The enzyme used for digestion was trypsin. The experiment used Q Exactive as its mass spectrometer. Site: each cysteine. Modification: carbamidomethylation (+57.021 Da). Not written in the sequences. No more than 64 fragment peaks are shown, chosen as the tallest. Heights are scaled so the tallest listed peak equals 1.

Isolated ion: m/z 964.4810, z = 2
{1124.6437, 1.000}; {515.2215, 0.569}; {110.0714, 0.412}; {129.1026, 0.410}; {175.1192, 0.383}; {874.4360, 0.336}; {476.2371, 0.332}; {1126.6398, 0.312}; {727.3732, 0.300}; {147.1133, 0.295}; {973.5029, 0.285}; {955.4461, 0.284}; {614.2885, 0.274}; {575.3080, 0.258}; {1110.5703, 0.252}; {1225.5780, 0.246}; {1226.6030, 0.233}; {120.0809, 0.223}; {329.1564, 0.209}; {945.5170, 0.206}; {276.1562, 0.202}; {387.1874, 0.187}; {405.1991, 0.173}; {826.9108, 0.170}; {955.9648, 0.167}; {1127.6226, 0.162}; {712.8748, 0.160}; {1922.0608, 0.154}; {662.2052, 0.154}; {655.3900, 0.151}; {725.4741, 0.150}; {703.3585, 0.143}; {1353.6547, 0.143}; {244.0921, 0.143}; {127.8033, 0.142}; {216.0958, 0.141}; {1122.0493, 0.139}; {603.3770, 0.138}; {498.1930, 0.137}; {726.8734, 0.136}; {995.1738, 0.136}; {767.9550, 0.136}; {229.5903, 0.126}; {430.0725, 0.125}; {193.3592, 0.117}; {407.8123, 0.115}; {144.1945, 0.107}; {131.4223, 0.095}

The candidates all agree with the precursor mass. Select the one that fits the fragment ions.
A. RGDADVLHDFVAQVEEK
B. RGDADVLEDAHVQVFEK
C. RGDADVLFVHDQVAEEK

It's C: RGDADVLFVHDQVAEEK. The b and y ions that match come to 10 for A, 7 for B and 18 for C.

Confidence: confident
Fragment matches: y1+ 147.1133; y2+ 276.1562; y3+ 405.1991; y4+ 476.2371; y5+ 575.3080; y6+ 703.3585; y8+ 955.4461; b3+ 329.1564; b5+ 515.2215; b6+ 614.2885; b7+ 727.3732; b8+ 874.4360; b9+ 973.5029; b10+ 1110.5703; b11+ 1225.5780; b12+ 1353.6547; b13++ 726.8734; b15++ 826.9108; y1-H2O+ 129.1026; y3-H2O+ 387.1874; b5-NH3+ 498.1930; a9+ 945.5170; precursor-NH3++ 955.9648; DQ-CO internal 216.0958; DQ internal 244.0921; imm H 110.0714; imm F 120.0809